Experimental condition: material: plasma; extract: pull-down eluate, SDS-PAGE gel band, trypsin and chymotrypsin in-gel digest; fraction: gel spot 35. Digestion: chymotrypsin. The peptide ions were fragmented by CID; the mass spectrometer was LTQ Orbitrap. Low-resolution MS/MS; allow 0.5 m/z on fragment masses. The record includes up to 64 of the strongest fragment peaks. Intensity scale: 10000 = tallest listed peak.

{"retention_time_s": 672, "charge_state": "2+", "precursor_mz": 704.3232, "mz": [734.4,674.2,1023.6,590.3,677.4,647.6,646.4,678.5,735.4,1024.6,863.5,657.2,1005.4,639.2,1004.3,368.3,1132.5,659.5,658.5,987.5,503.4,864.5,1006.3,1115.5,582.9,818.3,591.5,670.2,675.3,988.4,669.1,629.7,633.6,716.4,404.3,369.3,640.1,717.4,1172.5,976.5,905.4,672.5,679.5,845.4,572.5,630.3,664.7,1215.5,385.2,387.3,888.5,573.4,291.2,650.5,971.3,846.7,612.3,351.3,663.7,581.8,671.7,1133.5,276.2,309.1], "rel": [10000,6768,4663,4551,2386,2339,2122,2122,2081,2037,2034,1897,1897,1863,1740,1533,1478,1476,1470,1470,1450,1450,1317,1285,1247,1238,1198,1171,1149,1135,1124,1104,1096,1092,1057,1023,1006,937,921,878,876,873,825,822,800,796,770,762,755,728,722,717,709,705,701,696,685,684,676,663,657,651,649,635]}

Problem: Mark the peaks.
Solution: 276.2 -> y(2)+ | 404.3 -> y(3)+ | 503.4 -> y(4)+ | 590.3 -> y(5)+ | 677.4 -> y(6)+ | 734.4 -> y(7)+ | 863.5 -> y(8)+ | 1023.6 -> y(9)+ | 647.6 -> y(11)++ | 385.2 -> b(3)+ | 674.2 -> b(5)+ | 818.3 -> b(7)+ | 905.4 -> b(8)+ | 1004.3 -> b(9)+ | 1132.5 -> b(10)+ | 387.3 -> y(3)-NH3+ | 716.4 -> y(7)-H2O+ | 845.4 -> y(8)-H2O+ | 657.2 -> b(5)-NH3+ | 888.5 -> b(8)-NH3+ | 987.5 -> b(9)-NH3+ | 1115.5 -> b(10)-NH3+ | 1215.5 -> b(11)-H2O+ | 646.4 -> a(5)+ | 591.5 -> y(5)+ M+1 | 675.3 -> b(5)+ M+1 | 735.4 -> y(7)+ M+1 | 864.5 -> y(8)+ M+1 | 988.4 -> b(9)-NH3+ M+1 | 1024.6 -> y(9)+ M+1 | 1133.5 -> b(10)+ M+1

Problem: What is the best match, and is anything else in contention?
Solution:
1) NNRC[Carbamidomethyl]EGSSVQTR, probability 99%

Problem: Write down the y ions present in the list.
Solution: y2, y3, y4, y5, y6, y7, y8, y9 and y11.

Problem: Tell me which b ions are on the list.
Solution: b3, b5, b7, b8, b9 and b10.